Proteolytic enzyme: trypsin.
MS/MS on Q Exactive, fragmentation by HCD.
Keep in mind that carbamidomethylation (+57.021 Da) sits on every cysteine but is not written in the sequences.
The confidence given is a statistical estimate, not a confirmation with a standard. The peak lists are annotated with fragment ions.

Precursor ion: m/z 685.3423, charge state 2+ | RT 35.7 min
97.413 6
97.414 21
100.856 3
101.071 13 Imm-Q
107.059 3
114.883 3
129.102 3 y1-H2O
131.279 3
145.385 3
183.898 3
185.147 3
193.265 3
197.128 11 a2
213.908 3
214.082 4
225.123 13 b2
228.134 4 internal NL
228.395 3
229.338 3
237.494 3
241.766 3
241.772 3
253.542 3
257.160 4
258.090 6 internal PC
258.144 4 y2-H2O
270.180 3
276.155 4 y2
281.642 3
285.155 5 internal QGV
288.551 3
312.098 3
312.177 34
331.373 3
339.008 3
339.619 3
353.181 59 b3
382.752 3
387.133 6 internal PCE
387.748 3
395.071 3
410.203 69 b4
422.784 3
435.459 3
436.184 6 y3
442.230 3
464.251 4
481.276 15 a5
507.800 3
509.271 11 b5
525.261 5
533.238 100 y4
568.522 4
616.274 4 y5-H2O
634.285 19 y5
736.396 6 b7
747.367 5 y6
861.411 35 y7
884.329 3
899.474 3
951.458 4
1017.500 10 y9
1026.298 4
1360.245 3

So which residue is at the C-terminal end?
Lysine, i.e. K.

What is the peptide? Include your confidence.
- (-17.03)-QLQGVNLTPCEK, confident

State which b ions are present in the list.
b2, b3, b4, b5 and b7.